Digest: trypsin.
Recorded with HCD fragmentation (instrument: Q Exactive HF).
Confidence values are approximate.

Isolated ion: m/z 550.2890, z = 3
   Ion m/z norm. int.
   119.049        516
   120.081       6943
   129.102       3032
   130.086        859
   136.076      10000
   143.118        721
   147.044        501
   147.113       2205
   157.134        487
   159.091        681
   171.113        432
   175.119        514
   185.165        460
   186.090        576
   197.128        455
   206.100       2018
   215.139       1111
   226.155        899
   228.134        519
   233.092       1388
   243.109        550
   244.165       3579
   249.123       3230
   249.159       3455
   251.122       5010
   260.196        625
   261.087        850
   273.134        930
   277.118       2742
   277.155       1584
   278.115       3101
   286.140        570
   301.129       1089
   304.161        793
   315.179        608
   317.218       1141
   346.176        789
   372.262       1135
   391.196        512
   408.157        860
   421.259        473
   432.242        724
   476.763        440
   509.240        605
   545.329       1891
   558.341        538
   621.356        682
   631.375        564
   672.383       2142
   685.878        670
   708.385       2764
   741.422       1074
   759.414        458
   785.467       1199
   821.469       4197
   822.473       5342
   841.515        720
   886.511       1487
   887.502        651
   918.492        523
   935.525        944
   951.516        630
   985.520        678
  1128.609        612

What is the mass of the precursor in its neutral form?
1647.845 Da; that is (m/z − 1.00728) times 3.

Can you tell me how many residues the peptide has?
13 residues long.

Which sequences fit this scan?
- MFELNQTINWKPK | 99%

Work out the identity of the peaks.
120.081 is imm. F; 129.102 is y1-H2O; 130.086 is y1-NH3; 147.113 is y1; 159.091 is imm. W; 226.155 is y2-H2O; 244.165 is y2; 251.122 is a2; 372.262 is y3; 408.157 is b3; 558.341 is y4; 621.356 is y10²⁺; 672.383 is y5; 685.878 is y11²⁺; 759.414 is y12²⁺; 785.467 is y6; 886.511 is y7; 1128.609 is y9

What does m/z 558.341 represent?
m/z 558.341 is due to y4, that is, the last 4 residues (WKPK), charge 1+.